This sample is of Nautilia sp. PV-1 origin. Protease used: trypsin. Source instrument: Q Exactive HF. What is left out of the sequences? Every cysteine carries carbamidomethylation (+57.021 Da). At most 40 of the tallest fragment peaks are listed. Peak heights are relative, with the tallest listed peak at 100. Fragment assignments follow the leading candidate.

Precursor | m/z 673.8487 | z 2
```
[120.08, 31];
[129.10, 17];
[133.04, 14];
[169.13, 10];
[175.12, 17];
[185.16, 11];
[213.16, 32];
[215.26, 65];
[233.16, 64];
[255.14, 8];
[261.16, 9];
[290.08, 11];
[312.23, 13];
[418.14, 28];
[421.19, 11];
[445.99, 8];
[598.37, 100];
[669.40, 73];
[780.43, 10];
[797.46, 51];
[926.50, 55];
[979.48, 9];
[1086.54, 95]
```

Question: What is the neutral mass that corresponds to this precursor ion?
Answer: 1345.683 Da, obtained as 2 × (m/z − 1.00728).

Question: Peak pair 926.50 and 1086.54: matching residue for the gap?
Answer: Measured gap 160.04 versus residue mass 160.03: a match to cysteine (C) with carbamidomethylation.

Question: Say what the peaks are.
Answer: 120.08 = imm. F, 133.04 = imm. C(cam), 175.12 = y(1), 233.16 = a(2), 261.16 = b(2), 290.08 = int. CE, 418.14 = int. CEQ, 421.19 = b(3), 598.37 = y(5), 669.40 = y(6), 780.43 = y(7)-NH3, 797.46 = y(7), 926.50 = y(8), 1086.54 = y(9)

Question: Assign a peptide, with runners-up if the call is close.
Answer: IFCEQAPQVVR (0.99)

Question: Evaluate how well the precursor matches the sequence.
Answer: Theoretical m/z 673.8479; mass error +1.2 ppm.

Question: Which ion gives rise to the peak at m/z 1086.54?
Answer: Ion: y(9). m/z: 1086.54. Corresponds to the last 9 residues (CEQAPQVVR), charge 1+.

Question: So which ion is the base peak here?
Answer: m/z 598.37, ion y(5), the last 5 residues (PQVVR), charge 1+.

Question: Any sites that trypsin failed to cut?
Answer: None were missed.